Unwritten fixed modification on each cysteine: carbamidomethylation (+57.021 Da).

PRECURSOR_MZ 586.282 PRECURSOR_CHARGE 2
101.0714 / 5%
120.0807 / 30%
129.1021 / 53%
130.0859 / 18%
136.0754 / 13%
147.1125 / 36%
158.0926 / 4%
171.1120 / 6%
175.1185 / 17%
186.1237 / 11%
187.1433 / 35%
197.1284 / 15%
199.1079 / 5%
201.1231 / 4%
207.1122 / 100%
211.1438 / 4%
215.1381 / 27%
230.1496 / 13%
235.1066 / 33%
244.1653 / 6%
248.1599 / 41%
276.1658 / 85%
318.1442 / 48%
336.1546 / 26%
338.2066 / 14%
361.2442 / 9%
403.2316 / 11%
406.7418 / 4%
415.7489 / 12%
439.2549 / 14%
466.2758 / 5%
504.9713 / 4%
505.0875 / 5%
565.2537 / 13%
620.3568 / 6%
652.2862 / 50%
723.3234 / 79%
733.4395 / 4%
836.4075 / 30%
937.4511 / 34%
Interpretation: SFTLASSSDTR, firm, 99%
Mods: none | Molecular formula: C48H78N14O20 | Monoisotopic mass: 1170.5517 Da | Intensity explained: 67% | Bond coverage: 7 of 10 | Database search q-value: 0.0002 | Protein: Chitotriosidase-1 (CHIT1, Q13231) | Taxon: Homo sapiens | Residues whose order the peaks leave open: S1-F2, S7-D9
Ions assigned: 175.12 y1, 276.17 y2, 565.25 y5, 652.29 y6, 723.32 y7, 836.41 y8, 937.45 y9, 235.11 b2, 336.15 b3, 158.09 y1-NH3, 318.14 b3-H2O, 207.11 a2, 187.14 int. TL-CO, 197.13 int. TL-H2O, 215.14 int. TL, 120.08 imm(F)

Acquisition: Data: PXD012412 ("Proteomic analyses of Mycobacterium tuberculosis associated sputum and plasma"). Species listed for the study: Mycobacterium tuberculosis and Homo sapiens. Conditions of this sample: extract: FASP tryptic digest. Proteolytic enzyme: trypsin. Acquisition: HCD on Q Exactive.